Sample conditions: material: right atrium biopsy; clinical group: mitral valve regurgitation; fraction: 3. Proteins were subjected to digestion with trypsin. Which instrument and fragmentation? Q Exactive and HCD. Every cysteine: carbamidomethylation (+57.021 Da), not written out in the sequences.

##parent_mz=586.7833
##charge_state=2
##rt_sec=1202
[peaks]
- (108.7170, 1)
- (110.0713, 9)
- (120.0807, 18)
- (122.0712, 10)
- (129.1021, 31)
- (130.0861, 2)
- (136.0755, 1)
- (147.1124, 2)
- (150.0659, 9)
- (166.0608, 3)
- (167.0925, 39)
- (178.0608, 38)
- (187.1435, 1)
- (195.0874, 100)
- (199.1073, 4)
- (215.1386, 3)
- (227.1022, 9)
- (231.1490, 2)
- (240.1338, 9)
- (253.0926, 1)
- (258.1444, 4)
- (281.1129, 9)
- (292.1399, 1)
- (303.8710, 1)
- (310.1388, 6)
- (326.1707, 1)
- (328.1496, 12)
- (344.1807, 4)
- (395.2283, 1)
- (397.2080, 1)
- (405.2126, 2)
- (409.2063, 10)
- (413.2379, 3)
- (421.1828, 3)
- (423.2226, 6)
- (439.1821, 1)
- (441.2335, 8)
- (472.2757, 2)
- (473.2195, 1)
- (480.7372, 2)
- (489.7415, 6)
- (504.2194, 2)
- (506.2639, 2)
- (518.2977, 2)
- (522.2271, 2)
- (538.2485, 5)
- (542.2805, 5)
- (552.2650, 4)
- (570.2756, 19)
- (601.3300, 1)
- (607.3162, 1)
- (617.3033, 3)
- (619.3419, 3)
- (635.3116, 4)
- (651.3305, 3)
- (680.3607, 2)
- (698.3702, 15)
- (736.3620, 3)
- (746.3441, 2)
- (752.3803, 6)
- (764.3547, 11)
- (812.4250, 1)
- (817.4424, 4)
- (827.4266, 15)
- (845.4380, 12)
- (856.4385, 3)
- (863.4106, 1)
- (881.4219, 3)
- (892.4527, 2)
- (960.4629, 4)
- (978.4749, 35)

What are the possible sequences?
1) GHPETLEKFD (0.99)

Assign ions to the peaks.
{"110.0713": "H immonium", "120.0807": "F immonium", "167.0925": "a2", "187.1435": "internal TL-CO", "195.0874": "b2", "199.1073": "internal PE-CO", "215.1386": "internal TL", "227.1022": "internal PE", "240.1338": "internal EK-H2O", "258.1444": "internal EK", "281.1129": "y2", "292.1399": "b3", "310.1388": "internal PET-H2O", "326.1707": "y5²⁺", "328.1496": "internal PET", "344.1807": "internal ETL", "405.2126": "internal EKF", "409.2063": "y3", "421.1828": "b4", "441.2335": "internal PETL", "472.2757": "internal TLEK", "473.2195": "internal ETLE", "480.7372": "y8-H2O²⁺", "489.7415": "y8²⁺", "504.2194": "b5-H2O", "518.2977": "internal LEKF", "522.2271": "b5", "538.2485": "y4", "570.2756": "internal PETLE", "607.3162": "a6", "617.3033": "b6-H2O", "635.3116": "b6", "651.3305": "y5", "698.3702": "internal PETLEK", "736.3620": "a7", "746.3441": "b7-H2O", "752.3803": "y6", "764.3547": "b7", "863.4106": "y7-H2O", "881.4219": "y7", "892.4527": "b8", "960.4629": "y8-H2O", "978.4749": "y8"}

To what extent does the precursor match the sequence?
The expected m/z is 586.7828, making the error +0.9 ppm.